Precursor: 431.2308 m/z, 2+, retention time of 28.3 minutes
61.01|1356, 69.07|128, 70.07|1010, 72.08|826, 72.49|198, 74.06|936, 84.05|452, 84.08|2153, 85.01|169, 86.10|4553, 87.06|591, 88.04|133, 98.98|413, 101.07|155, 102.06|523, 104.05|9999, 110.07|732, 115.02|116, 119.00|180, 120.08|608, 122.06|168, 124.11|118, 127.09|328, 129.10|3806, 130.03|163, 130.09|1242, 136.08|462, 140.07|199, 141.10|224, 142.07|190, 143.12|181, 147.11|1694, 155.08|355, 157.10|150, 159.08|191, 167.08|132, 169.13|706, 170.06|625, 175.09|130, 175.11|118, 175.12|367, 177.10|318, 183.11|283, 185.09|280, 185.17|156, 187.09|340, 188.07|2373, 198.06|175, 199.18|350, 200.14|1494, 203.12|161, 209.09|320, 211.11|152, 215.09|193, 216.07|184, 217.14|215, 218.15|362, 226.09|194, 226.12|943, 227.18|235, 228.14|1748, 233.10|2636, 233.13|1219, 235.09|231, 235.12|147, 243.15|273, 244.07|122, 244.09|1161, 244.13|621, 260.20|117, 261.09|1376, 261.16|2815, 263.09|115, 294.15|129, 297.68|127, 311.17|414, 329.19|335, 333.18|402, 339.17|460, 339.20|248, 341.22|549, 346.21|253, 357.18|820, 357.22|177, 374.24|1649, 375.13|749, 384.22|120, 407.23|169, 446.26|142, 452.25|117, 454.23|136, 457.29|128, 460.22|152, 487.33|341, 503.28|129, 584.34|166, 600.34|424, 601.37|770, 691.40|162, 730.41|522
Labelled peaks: 147.11 (y1 +K); 261.16 (y2 +N); 374.24 (y3 +L); 487.33 (y4 +I); 601.37 (y5 +N); 730.41 (y6 +E); 261.09 (b2 +ME); 375.13 (b3 +N); 129.10 (y1-H2O); 130.09 (y1-NH3); 243.15 (y2-H2O); 244.13 (y2-NH3); 357.22 (y3-NH3); 584.34 (y5-NH3); 233.10 (a2); 199.18 (int. IL-CO); 200.14 (int. NI-CO); 227.18 (int. IL); 228.14 (int. NI); 244.09 (int. EN); 339.17 (int. ENI-H2O); 341.22 (int. NIL); 357.18 (int. ENI); 84.05 (imm(E-H2O)); 84.08 (imm(K-NH3)); 86.10 (imm(L/I)); 87.06 (imm(N)); 102.06 (imm(E)); 104.05 (imm(M))
Rank 1: MENILNK 0.99
Modifications: none | Molecular formula: C36H64N10O12S | Theoretical neutral mass: 860.4426 Da | Share of listed intensity explained: 65% | Precursor neutral mass: 860.447 Da | Order taken from the database: none

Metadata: The study's record names Candidatus Kuenenia stuttgartensis and Candidatus Brocadia sapporoensis. Experimental condition: material: enrichment culture biomass. For digestion, trypsin was used. MS2 spectra: HCD, acquired on Q Exactive.